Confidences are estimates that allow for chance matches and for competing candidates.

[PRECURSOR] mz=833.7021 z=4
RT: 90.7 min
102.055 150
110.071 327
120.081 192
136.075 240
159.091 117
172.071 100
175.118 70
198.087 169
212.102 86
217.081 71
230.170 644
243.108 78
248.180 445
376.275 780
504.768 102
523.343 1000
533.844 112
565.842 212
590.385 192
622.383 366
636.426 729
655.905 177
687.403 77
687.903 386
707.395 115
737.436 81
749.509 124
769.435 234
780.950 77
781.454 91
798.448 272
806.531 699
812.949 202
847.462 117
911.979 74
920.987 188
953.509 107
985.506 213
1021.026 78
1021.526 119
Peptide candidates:
- (tmt)-M(ox)K(tmt)PLWIMYSSEEAGSAGNVGIIFK(tmt) (99%)
Molecular formula: C144[13C]12H246N31[15N]3O41S2; Calculated mass: 3330.7965 Da; Intensity explained: 74%; Backbone bonds with an ion: 13 of 23; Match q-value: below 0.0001
Assigned peaks:
| m/z | ion |
|---|---|
| 376.28 | y1 |
| 523.34 | y2 |
| 636.43 | y3 |
| 749.51 | y4 |
| 806.53 | y5 |
| 565.84 | b5 2+ |
| 622.38 | b6 2+ |
| 687.90 | b7 2+ |
| 769.44 | b8 2+ |
| 812.95 | b9 2+ |
| 920.99 | b11 2+ |
| 985.51 | b12 2+ |
| 1021.03 | b13 2+ |
| 847.46 | b10-H2O 2+ |
| 911.98 | b11-H2O 2+ |
| 172.07 | internal GN |
| 217.08 | internal SE |
| 243.11 | internal AGN |
| 102.06 | imm. E |
| 120.08 | imm. F |
| 136.08 | imm. Y |
| 159.09 | imm. W |
| 230.17 | cleaved tag |
| 1021.53 | b13 2+ 13C |

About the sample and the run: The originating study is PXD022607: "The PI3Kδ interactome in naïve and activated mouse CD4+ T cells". The sample derives from Mus musculus. The sample: material: CD4+ T cell blasts; extract: streptavidin affinity purification; mixed: p110δ-AviTag vs control pull-down, unstimulated vs TCR-stimulated. Proteins were subjected to digestion with trypsin. Acquired on Q Exactive Plus with HCD.